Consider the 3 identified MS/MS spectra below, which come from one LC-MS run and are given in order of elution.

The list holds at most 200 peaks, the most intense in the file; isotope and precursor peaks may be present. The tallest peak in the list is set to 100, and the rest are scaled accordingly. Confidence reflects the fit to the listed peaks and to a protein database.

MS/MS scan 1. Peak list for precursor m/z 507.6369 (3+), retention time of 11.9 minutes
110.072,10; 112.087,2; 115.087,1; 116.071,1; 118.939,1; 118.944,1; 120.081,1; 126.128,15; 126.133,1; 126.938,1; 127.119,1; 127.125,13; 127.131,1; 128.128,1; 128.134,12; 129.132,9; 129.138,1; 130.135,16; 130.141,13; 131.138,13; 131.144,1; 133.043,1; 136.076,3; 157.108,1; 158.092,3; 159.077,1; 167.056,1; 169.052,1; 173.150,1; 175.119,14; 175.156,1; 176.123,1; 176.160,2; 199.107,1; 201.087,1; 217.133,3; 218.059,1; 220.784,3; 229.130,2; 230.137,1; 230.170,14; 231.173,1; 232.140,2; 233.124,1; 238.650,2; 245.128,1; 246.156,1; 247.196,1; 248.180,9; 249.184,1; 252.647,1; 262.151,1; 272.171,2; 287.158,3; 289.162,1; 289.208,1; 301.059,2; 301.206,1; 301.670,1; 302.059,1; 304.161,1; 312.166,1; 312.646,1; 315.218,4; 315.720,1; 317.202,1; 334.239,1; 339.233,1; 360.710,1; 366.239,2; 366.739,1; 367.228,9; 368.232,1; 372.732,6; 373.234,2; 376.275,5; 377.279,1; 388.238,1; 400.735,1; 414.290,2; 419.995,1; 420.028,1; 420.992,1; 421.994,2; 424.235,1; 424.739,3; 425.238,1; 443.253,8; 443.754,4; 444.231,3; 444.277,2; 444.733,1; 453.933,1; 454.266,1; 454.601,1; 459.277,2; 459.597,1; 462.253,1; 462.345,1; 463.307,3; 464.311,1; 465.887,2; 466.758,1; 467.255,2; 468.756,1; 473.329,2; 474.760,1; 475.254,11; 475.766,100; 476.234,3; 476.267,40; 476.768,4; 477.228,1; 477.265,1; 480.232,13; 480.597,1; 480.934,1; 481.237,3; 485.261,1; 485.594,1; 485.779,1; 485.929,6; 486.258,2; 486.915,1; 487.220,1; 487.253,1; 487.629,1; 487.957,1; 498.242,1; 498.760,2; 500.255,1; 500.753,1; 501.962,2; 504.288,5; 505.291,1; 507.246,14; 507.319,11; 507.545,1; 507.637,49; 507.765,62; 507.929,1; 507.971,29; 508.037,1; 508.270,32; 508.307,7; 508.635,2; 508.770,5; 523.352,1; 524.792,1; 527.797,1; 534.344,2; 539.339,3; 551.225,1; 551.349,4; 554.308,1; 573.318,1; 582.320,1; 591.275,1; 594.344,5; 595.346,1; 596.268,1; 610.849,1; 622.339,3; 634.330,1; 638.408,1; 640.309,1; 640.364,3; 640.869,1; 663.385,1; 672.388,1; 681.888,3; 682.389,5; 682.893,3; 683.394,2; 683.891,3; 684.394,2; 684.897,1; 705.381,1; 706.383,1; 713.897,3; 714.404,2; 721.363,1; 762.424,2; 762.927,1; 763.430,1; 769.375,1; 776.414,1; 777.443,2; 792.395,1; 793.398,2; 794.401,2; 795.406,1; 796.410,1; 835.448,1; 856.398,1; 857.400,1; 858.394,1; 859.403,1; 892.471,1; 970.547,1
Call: (tmt)-ALHPEDRPK(tmt)
Confidence: 0.90
Modifications: a TMT 6/10/11-plex tag on the N-terminus and a TMT 6/10/11-plex tag on K9; Precursor mass error: +0.8 ppm; Cleavages seen: 7 of 8; Order taken from the database: P4-E5
Peak assignments: 507.637 precursor+++, 507.971 precursor+++ iso1, 130.135 reporter ion, 126.128 reporter ion, 230.170 intact tag, 127.125 reporter ion, 130.141 reporter ion, 131.138 reporter ion, 128.134 reporter ion, 110.072 imm H, 129.132 reporter ion, 508.307 precursor+++ iso2, 372.732 y4++, 376.275 y1, 315.218 y3++, 551.349 b3, 473.329 y2, 414.290 b2, 112.087 imm R-NH3, 373.234 y4++ iso1, 501.962 precursor-NH3+++, 777.443 b5, 128.128 reporter ion, 129.138 reporter ion, 127.131 reporter ion, 610.849 y8++, 315.720 y3++ iso1, 301.206 b1, 377.279 y1 iso1, 524.792 b7++, 970.547 y6, 485.779 y6++, 231.173 intact tag iso1, 523.352 a3, 127.119 reporter ion, 554.308 y7++, 892.471 b6, 573.318 b8++, 131.144 reporter ion, 126.133 reporter ion

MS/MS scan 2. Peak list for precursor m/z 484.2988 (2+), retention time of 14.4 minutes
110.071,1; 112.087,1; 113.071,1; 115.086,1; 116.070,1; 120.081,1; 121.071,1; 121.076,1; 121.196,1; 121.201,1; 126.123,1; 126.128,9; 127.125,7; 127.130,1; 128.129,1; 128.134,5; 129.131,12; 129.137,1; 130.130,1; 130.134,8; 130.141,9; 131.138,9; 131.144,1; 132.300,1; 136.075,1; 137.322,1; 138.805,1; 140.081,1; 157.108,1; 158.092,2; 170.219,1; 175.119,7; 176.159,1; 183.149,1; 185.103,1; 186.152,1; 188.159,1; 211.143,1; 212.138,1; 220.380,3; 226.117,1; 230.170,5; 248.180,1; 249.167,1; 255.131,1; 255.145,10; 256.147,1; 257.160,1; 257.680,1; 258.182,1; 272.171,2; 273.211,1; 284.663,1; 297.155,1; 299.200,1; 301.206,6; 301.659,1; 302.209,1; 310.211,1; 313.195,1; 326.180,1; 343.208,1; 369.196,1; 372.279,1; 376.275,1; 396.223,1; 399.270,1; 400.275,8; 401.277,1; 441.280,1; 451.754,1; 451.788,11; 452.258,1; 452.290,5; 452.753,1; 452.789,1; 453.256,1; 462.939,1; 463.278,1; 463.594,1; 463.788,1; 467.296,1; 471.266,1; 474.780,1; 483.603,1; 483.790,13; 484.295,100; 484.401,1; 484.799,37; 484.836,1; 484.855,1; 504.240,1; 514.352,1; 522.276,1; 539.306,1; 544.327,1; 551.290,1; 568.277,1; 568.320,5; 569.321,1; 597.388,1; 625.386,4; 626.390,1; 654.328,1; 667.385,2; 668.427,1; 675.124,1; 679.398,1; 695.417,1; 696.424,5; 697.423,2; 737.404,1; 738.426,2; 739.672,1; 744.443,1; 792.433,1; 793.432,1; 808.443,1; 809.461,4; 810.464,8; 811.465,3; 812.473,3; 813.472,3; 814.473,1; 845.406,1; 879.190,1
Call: (tmt)-AVPQAPR
Confidence: 0.99
Modifications: a TMT 6/10/11-plex tag on the N-terminus; Precursor mass error: +1.7 ppm; Cleavages seen: 6 of 6; Protein: Sulfurtransferase (DQK91_03930, A0A6P1ZP91); Order taken from the database: none
Peak assignments: 484.295 precursor++, 484.799 precursor++ iso1, 129.131 reporter ion, 255.145 y2-NH3, 126.128 reporter ion, 130.141 reporter ion, 131.138 reporter ion, 400.275 b2, 130.134 reporter ion, 175.119 y1, 127.125 reporter ion, 301.206 b1, 568.320 y5, 696.424 b5, 230.170 intact tag, 128.134 reporter ion, 625.386 b4, 667.385 y6, 158.092 y1-NH3, 272.171 y2, 697.423 b5 iso1, 112.087 imm R-NH3, 453.256 y4-H2O, 326.180 y3-NH3, 372.279 a2, 273.211 a1, 401.277 b2 iso1, 226.117 PQ internal, 668.427 a5, 297.155 PQA internal, 569.321 y5 iso1, 129.137 reporter ion, 597.388 a4, 343.208 y3, 551.290 y5-NH3, 256.147 y2-NH3 iso1, 157.108 y1-H2O, 626.390 b4 iso1, 127.130 reporter ion, 130.130 reporter ion, 679.398 b5-NH3, 128.129 reporter ion, 126.123 reporter ion, 471.266 y4, 284.663 y5++, 396.223 VPQA internal, 302.209 b1 iso1, 131.144 reporter ion

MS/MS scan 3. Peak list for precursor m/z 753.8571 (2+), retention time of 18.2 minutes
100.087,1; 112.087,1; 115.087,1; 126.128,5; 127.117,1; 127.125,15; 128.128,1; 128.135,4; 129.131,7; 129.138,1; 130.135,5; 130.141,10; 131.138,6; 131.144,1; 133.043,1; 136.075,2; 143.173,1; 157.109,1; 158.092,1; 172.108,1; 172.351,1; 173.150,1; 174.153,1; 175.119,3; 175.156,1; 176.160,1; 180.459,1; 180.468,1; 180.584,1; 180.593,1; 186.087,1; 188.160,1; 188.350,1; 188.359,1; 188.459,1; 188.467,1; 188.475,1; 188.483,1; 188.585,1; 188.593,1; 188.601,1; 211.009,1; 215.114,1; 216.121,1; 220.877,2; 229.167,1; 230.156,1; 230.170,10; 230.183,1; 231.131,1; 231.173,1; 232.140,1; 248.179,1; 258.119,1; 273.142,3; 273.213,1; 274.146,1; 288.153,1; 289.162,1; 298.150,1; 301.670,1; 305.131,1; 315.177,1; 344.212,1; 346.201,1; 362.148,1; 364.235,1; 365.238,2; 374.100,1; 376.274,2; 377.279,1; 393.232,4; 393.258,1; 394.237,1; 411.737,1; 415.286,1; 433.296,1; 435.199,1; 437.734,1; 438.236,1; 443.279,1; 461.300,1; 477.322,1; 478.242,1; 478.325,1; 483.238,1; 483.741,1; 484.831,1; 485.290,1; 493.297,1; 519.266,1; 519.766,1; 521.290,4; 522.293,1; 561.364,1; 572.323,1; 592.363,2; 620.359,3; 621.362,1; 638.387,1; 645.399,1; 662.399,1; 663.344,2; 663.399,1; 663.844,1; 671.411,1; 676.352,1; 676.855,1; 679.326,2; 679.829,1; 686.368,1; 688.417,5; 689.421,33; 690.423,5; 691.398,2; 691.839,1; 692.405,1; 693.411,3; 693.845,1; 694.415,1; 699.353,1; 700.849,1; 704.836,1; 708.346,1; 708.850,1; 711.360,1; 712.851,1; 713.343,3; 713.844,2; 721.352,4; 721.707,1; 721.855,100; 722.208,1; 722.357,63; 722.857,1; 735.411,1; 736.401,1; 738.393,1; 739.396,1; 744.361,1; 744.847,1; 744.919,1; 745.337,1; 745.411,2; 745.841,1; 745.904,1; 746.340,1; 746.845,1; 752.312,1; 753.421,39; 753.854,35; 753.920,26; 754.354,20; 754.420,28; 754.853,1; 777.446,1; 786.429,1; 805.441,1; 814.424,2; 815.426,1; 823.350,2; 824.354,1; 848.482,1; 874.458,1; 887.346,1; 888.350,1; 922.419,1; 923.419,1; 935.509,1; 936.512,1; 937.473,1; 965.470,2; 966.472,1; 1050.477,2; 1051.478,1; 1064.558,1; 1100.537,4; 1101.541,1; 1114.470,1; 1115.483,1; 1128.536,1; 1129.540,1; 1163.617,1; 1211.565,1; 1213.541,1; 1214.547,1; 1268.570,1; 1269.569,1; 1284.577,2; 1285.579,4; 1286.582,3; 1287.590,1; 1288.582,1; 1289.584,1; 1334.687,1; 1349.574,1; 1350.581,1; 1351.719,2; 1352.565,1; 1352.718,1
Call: (tmt)-YQVANC(cam)YM(ox)GR
Confidence: 0.90
Modifications: a TMT 6/10/11-plex tag on the N-terminus, carbamidomethylation on C6 and oxidation on M8; Precursor mass error: +2.5 ppm; Cleavages seen: 9 of 9; Order taken from the database: none
Peak assignments: 721.855 precursor-CH4SO++, 722.357 precursor-CH4SO++ iso1, 753.854 precursor++, 754.354 precursor++ iso1, 127.125 reporter ion, 230.170 intact tag, 130.141 reporter ion, 129.131 reporter ion, 131.138 reporter ion, 126.128 reporter ion, 130.135 reporter ion, 393.232 b1, 128.135 reporter ion, 1100.537 a7, 521.290 b2, 175.119 y1, 620.359 b3, 1050.477 y9-CH4SO, 365.238 a1, 136.075 imm Y, 691.398 b4, 965.470 b6, 823.350 y7-CH4SO, 592.363 a3, 922.419 y8-CH4SO, 805.441 b5, 232.140 y2, 746.845 precursor-NH3++ iso3, 1128.536 b7, 1101.541 a7 iso1, 158.092 y1-NH3, 745.337 precursor-NH3++, 128.128 reporter ion, 746.340 precursor-NH3++ iso2, 722.857 precursor-CH4SO++ iso2, 231.173 intact tag iso1, 493.297 a2, 1114.470 y9, 887.346 y7, 1051.478 y9-CH4SO iso1, 215.114 y2-NH3, 129.138 reporter ion, 745.841 precursor-NH3++ iso1, 112.087 imm R-NH3, 621.362 b3 iso1, 522.293 b2 iso1, 744.847 precursor-H2O++, 133.043 imm C(cam), 923.419 y8-CH4SO iso1, 362.148 y3-NH3, 157.109 y1-H2O, 754.853 precursor++ iso2, 1129.540 b7 iso1, 315.177 y3-CH4SO, 966.472 b6 iso1, 1211.565 b8-CH4SO, 663.399 a4, 131.144 reporter ion, 752.312 y6-CH4SO, 692.405 b4 iso1, 824.354 y7-CH4SO iso1, 394.237 b1 iso1, 1115.483 y9 iso1, 888.350 y7 iso1, 478.242 y4-CH4SO, 937.473 a6, 777.446 a5

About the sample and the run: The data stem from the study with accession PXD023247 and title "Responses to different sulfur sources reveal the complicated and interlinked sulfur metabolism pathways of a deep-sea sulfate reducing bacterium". Sample species: Oceanidesulfovibrio marinus. Sample conditions: run type: fraction series; strain: CS1; material: cells. Digested with trypsin. Acquisition details: instrument Q Exactive Plus, fragmentation HCD.